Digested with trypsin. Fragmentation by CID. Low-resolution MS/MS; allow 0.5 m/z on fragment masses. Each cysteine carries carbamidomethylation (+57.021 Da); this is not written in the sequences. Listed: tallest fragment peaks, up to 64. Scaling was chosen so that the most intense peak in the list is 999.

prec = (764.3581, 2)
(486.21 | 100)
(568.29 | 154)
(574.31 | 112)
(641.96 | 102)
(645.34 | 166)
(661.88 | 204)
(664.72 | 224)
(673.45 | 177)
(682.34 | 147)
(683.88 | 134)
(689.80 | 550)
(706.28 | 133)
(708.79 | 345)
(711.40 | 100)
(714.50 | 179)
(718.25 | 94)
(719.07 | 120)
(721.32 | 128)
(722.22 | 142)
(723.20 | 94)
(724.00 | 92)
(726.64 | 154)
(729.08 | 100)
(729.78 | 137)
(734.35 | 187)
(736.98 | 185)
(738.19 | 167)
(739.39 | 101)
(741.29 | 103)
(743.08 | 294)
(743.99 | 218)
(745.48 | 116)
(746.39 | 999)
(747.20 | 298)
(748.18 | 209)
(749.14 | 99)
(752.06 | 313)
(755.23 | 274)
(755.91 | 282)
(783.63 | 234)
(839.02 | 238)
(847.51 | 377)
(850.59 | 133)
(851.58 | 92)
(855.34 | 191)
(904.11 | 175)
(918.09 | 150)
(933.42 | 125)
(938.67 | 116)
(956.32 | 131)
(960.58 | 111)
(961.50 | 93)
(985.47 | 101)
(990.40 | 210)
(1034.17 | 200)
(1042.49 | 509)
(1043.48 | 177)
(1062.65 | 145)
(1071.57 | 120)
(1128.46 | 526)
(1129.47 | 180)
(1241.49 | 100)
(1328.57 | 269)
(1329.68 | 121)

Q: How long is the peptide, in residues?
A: Length: 14 residues.

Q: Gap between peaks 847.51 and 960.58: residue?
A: The two peaks differ by 113.07; this matches leucine or isoleucine (L/I), residue mass 113.08.

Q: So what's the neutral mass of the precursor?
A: Using (m/z − 1.00728) × 2, the mass is 1526.702 Da.

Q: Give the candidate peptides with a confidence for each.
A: AQSIGDTSSLDFMR
Estimated probability: 99%

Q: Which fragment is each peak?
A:
1128.46 → y10
847.51 → b9
755.23 → precursor-H2O++
1328.57 → y12
855.34 → y7
1129.47 → y10 isotope
673.45 → b7
568.29 → y4
956.32 → y8
1329.68 → y12 isotope
1071.57 → y9
960.58 → b10
729.08 → y13++
1241.49 → y11

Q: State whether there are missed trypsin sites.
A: No missed cleavages.

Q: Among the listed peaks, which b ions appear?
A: b7, b9 and b10.